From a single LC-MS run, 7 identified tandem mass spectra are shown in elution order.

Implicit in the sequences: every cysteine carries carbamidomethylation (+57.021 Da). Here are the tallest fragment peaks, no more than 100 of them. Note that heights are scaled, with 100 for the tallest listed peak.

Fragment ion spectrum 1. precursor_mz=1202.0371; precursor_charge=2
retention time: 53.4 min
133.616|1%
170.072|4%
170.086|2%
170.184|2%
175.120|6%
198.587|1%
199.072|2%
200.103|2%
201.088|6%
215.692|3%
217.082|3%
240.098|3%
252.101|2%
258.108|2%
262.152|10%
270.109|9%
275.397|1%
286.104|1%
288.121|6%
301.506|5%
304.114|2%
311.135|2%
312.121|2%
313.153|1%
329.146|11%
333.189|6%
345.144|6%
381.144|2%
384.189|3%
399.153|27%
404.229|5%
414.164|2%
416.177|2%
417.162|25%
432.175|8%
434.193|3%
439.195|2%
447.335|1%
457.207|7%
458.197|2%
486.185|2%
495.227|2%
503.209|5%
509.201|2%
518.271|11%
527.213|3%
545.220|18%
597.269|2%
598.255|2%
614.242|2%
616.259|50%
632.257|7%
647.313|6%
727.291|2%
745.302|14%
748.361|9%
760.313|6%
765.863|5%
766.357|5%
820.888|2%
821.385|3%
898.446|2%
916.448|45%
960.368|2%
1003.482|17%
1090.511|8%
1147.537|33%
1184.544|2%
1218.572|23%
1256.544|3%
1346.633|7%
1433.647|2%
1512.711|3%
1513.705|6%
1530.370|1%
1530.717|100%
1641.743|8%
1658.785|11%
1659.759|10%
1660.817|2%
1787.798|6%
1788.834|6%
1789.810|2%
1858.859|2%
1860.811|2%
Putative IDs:
#1 [Acetyl]-ASSEQAEQPSQAGSSPATENAASR, secure
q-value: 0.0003; Measured neutral mass: 2402.060 Da; Order not fixed by the main ion series: A1-S2, P9-S10, P16-A17
Matched peaks: 175.120 is y1, 262.152 is y2, 333.189 is y3, 404.229 is y4, 518.271 is y5, 647.313 is y6, 748.361 is y7, 916.448 is y9, 1003.482 is y10, 1090.511 is y11, 1147.537 is y12, 1218.572 is y13, 1346.633 is y14, 1530.717 is y16, 765.863 is y16^2, 1658.785 is y17, 1858.859 is y19, 201.088 is b2, 288.121 is b3, 417.162 is b4, 545.220 is b5, 616.259 is b6, 745.302 is b7, 1256.544 is b12, 898.446 is y9-H2O, 1512.711 is y16-H2O, 1513.705 is y16-NH3, 1641.743 is y17-NH3, 820.888 is y17-H2O^2, 821.385 is y17-NH3^2, 270.109 is b3-H2O, 399.153 is b4-H2O, 527.213 is b5-H2O, 598.255 is b6-H2O, 727.291 is b7-H2O, 199.072 is internal-SE-H2O, 200.103 is internal-QA, 217.082 is internal-SE, 240.098 is internal-EQ-H2O, 258.108 is internal-EQ, 286.104 is internal-SSE-H2O, 304.114 is internal-SSE, 311.135 is internal-EQA-H2O, 313.153 is internal-QPS, 329.146 is internal-EQA, 345.144 is internal-SEQ, 384.189 is internal-PSQA, 416.177 is internal-SEQA, 432.175 is internal-SSEQ, 457.207 is internal-QAEQ

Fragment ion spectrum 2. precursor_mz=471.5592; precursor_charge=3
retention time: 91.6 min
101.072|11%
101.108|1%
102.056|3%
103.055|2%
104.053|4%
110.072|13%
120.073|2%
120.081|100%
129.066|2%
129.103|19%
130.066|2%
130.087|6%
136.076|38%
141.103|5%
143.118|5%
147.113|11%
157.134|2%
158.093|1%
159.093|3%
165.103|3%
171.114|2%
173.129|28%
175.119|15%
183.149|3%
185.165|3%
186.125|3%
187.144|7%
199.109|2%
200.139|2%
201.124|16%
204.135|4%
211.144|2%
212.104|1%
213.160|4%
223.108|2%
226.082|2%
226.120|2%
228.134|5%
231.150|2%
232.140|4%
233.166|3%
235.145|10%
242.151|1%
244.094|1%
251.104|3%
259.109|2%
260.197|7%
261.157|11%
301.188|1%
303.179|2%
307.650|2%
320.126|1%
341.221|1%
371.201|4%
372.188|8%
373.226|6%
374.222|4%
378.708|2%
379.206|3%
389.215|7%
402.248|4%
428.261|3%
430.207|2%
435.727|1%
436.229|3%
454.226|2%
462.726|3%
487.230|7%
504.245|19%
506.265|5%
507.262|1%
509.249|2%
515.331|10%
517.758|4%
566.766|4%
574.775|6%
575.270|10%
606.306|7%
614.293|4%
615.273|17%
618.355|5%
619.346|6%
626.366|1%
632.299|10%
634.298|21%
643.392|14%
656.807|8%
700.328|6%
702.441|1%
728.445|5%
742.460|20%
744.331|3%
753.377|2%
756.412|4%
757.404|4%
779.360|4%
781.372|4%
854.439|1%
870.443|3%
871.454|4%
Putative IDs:
#1 KWDGFFQDQGGK, secure
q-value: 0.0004; Measured neutral mass: 1411.656 Da; Order not fixed by the main ion series: K1-W2
Matched peaks: 147.113 is y1, 204.135 is y2, 261.157 is y3, 389.215 is y4, 504.245 is y5, 632.299 is y6, 779.360 is y7, 158.093 is b2^2, 430.207 is b3, 487.230 is b4, 634.298 is b5, 781.372 is b6, 129.103 is y1-H2O, 130.087 is y1-NH3, 186.125 is y2-H2O, 371.201 is y4-H2O, 372.188 is y4-NH3, 614.293 is y6-H2O, 615.273 is y6-NH3, 307.650 is y6-H2O^2, 101.108 is a1, 606.306 is a5, 753.377 is a6, 320.126 is internal-DGF, 101.072 is imm. Q, 120.081 is imm. F, 159.093 is imm. W

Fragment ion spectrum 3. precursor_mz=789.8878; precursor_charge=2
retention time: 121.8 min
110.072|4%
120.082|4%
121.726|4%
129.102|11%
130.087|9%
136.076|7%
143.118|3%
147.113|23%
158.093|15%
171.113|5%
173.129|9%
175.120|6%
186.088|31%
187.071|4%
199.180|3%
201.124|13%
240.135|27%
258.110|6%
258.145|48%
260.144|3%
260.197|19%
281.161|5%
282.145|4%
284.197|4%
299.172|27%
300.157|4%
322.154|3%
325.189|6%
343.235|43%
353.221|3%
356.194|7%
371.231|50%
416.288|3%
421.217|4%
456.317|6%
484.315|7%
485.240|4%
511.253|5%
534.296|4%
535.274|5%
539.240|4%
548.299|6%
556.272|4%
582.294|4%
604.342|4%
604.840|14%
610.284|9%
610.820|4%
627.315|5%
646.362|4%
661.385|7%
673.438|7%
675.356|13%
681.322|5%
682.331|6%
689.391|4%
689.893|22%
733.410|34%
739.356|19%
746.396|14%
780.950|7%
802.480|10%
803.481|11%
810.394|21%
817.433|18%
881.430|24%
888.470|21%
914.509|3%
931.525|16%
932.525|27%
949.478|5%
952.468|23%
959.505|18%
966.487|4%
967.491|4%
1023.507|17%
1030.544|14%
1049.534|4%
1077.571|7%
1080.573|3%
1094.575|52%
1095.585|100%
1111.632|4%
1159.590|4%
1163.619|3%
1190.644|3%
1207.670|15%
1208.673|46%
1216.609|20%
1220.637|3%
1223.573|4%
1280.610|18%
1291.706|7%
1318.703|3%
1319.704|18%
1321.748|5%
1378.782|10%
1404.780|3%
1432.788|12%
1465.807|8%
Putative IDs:
#1 NALGEAAAAAGFNVM[Oxidation]R, secure
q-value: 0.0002; Measured neutral mass: 1577.761 Da; Order not fixed by the main ion series: N1-A2
Matched peaks: 175.120 is y1, 322.154 is y2, 421.217 is y3, 535.274 is y4, 682.331 is y5, 739.356 is y6, 810.394 is y7, 881.430 is y8, 952.468 is y9, 1023.507 is y10, 1223.573 is y12, 1280.610 is y13, 186.088 is b2, 299.172 is b3, 356.194 is b4, 485.240 is b5, 556.272 is b6, 627.315 is b7, 675.356 is y6-CH4SO, 746.396 is y7-CH4SO, 817.433 is y8-CH4SO, 888.470 is y9-CH4SO, 959.505 is y10-CH4SO, 1030.544 is y11-CH4SO, 1159.590 is y12-CH4SO, 1216.609 is y13-CH4SO, 281.161 is b3-H2O, 282.145 is b3-NH3, 539.240 is b6-NH3, 610.284 is b7-NH3, 681.322 is b8-NH3, 158.093 is a2, 258.110 is internal-GEA, 300.157 is internal-LGE, 120.082 is imm. F
Another precursor seems to contribute: ISGLIYEETRGVLK [z=2] - 147.113 is y1, 201.124 is b2, 258.145 is b3, 260.197 is y2, 371.231 is b4, 416.288 is y4, 484.315 is b5, 673.438 is y6, 802.480 is y7, 931.525 is y8, 1207.670 is y10, 1318.703 is b12

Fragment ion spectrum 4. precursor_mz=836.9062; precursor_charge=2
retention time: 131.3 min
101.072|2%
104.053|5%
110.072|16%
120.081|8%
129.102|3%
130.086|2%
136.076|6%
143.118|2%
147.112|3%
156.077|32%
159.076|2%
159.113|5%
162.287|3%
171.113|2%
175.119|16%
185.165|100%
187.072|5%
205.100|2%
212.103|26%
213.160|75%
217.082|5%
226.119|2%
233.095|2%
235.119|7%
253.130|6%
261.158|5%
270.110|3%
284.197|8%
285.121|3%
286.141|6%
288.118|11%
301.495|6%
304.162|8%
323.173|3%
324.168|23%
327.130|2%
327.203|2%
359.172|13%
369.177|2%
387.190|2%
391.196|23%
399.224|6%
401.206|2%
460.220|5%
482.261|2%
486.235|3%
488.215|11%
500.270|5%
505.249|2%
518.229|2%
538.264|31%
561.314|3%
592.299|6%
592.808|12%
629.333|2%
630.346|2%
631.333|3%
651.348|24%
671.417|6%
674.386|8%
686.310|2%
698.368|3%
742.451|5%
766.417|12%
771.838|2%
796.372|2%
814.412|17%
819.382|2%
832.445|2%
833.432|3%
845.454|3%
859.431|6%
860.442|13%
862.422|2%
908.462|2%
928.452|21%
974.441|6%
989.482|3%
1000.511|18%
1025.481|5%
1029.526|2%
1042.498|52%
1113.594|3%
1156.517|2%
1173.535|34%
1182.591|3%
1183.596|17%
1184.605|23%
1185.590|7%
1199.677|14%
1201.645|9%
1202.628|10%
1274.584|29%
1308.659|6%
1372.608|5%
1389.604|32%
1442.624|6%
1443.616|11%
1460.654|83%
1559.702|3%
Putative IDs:
#1 IVADTMNNYLFSER, secure
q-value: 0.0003; Measured neutral mass: 1671.798 Da; Order not fixed by the main ion series: none
Matched peaks: 175.119 is y1, 304.162 is y2, 391.196 is y3, 538.264 is y4, 651.348 is y5, 814.412 is y6, 928.452 is y7, 1042.498 is y8, 1173.535 is y9, 1274.584 is y10, 1389.604 is y11, 1460.654 is y12, 1559.702 is y13, 213.160 is b2, 284.197 is b3, 399.224 is b4, 500.270 is b5, 1156.517 is y9-NH3, 686.310 is y11-H2O^2, 1442.624 is y12-H2O, 1443.616 is y12-NH3, 482.261 is b5-H2O, 185.165 is a2, 143.118 is internal-VA-CO, 159.076 is internal-AD-CO, 171.113 is internal-VA, 187.072 is internal-AD, 205.100 is internal-TM-CO, 217.082 is internal-DT, 233.095 is internal-TM, 261.158 is internal-LF, 270.110 is internal-ADT-H2O, 286.141 is internal-VAD, 288.118 is internal-ADT, 387.190 is internal-VADT, 104.053 is imm. M, 120.081 is imm. F, 136.076 is imm. Y

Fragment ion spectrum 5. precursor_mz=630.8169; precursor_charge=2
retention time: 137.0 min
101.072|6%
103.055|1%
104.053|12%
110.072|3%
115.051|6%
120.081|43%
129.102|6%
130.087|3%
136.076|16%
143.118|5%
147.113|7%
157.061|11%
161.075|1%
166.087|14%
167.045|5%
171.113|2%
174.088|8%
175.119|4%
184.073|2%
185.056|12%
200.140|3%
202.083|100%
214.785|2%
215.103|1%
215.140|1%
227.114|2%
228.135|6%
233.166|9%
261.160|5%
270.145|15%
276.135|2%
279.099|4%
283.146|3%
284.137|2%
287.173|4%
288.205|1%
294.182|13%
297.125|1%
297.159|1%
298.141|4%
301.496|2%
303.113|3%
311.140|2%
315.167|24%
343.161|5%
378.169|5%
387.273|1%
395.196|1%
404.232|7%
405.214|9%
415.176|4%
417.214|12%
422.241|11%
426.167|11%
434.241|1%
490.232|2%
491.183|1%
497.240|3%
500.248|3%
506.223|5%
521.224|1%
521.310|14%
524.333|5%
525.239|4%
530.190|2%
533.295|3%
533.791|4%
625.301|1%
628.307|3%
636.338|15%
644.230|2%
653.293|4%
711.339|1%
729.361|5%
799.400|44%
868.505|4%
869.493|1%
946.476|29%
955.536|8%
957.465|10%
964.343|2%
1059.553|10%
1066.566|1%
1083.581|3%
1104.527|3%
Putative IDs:
#1 SNLFYDVQFK, secure
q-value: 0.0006; Measured neutral mass: 1259.619 Da; Order not fixed by the main ion series: S1-N2
Matched peaks: 147.113 is y1, 294.182 is y2, 422.241 is y3, 521.310 is y4, 636.338 is y5, 799.400 is y6, 946.476 is y7, 1059.553 is y8, 202.083 is b2, 315.167 is b3, 625.301 is b5, 129.102 is y1-H2O, 130.087 is y1-NH3, 404.232 is y3-H2O, 405.214 is y3-NH3, 184.073 is b2-H2O, 185.056 is b2-NH3, 297.159 is b3-H2O, 298.141 is b3-NH3, 174.088 is a2, 287.173 is a3, 200.140 is internal-NL-CO, 215.103 is internal-DV, 228.135 is internal-NL, 233.166 is internal-LF-CO, 261.160 is internal-LF, 276.135 is internal-QF, 279.099 is internal-YD, 283.146 is internal-FY-CO, 311.140 is internal-FY, 343.161 is internal-DVQ, 378.169 is internal-YDV, 426.167 is internal-FYD, 490.232 is internal-DVQF, 506.223 is internal-YDVQ, 525.239 is internal-FYDV, 101.072 is imm. Q, 120.081 is imm. F, 136.076 is imm. Y

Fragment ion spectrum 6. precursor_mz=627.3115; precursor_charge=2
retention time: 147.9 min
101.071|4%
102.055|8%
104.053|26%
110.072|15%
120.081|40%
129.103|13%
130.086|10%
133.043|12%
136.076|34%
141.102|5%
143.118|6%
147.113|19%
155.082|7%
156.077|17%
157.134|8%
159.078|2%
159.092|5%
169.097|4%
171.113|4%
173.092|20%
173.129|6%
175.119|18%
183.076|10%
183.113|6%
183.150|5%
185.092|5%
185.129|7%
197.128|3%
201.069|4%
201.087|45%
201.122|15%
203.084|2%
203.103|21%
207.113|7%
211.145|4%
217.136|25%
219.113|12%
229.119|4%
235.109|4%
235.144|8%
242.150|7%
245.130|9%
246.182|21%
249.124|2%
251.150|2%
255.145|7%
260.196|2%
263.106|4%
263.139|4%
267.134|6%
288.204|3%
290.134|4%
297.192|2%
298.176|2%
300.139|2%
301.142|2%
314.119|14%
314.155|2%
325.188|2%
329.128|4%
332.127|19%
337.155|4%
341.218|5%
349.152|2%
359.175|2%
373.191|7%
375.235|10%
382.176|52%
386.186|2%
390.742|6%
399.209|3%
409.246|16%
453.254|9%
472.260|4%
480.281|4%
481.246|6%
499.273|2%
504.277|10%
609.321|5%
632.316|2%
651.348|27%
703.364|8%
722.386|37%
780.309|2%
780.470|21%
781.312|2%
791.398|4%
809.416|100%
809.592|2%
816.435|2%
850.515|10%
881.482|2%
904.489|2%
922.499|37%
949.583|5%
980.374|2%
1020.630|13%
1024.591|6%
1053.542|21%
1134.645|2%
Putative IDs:
#1 EAMLSAFESLR, secure
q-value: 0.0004; Measured neutral mass: 1252.608 Da; Order not fixed by the main ion series: E1-A2
Matched peaks: 175.119 is y1, 288.204 is y2, 375.235 is y3, 504.277 is y4, 651.348 is y5, 722.386 is y6, 809.416 is y7, 922.499 is y8, 1053.542 is y9, 201.087 is b2, 332.127 is b3, 904.489 is y8-H2O, 183.076 is b2-H2O, 314.119 is b3-H2O, 102.055 is a1, 173.092 is a2, 159.078 is internal-SA, 173.129 is internal-LS-CO, 183.113 is internal-LS-H2O, 201.122 is internal-LS, 203.084 is internal-AM, 217.136 is internal-ML-CO, 219.113 is internal-AF, 245.130 is internal-ML, 104.053 is imm. M, 120.081 is imm. F

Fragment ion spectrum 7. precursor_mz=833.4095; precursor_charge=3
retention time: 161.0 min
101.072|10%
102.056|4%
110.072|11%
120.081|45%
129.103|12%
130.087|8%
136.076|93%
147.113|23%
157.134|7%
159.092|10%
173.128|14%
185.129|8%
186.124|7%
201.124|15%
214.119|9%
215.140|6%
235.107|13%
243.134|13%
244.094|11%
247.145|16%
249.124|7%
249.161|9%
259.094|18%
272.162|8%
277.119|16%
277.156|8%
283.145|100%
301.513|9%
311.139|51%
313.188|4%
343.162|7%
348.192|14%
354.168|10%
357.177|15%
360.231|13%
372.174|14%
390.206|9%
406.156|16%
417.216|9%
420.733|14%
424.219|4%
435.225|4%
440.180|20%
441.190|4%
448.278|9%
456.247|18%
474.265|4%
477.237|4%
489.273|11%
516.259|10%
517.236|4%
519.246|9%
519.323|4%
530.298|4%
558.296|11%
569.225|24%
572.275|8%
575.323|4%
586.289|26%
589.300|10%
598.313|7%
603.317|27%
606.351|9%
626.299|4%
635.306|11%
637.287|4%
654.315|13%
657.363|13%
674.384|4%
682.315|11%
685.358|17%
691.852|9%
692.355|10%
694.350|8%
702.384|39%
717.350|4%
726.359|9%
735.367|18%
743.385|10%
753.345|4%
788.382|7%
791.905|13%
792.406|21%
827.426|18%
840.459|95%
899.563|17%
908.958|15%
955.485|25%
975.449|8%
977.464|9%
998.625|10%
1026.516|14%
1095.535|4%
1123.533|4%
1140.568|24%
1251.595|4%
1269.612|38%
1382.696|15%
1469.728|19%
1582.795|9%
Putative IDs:
#1 YFEELYALSIENADPHSASTIK, secure
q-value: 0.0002; Measured neutral mass: 2497.207 Da; Order not fixed by the main ion series: Y1-F2, P15-H16, S17-A18, S19-I21
Matched peaks: 147.113 is y1, 448.278 is y4, 606.351 is y6, 840.459 is y8, 420.733 is y8^2, 955.485 is y9, 1026.516 is y10, 1140.568 is y11, 1269.612 is y12, 635.306 is y12^2, 1382.696 is y13, 691.852 is y13^2, 1469.728 is y14, 735.367 is y14^2, 1582.795 is y15, 791.905 is y15^2, 827.426 is y16^2, 908.958 is y17^2, 311.139 is b2, 440.180 is b3, 569.225 is b4, 682.315 is b5, 129.103 is y1-H2O, 130.087 is y1-NH3, 1123.533 is y11-NH3, 1251.595 is y12-H2O, 626.299 is y12-H2O^2, 726.359 is y14-H2O^2, 283.145 is a2, 654.315 is a5, 157.134 is internal-AL-CO, 173.128 is internal-LS-CO, 185.129 is internal-AL, 201.124 is internal-LS, 215.140 is internal-TI, 235.107 is internal-YA, 243.134 is internal-EL, 244.094 is internal-EN, 249.124 is internal-FE-CO, 249.161 is internal-LY-CO, 259.094 is internal-EE, 272.162 is internal-ALS, 277.119 is internal-FE, 277.156 is internal-LY, 348.192 is internal-LYA, 357.177 is internal-IEN, 435.225 is internal-YALS, 477.237 is internal-ELYA, 519.246 is internal-FEEL, 102.056 is imm. E, 110.072 is imm. H, 120.081 is imm. F, 136.076 is imm. Y, 692.355 is y13^2 iso1, 792.406 is y15^2 iso1

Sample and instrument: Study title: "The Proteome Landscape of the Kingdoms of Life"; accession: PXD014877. Sample conditions: organism: Gallus gallus; fraction: high-pH fraction 7. Enzyme used for proteolysis: trypsin. Acquisition: HCD on Q Exactive.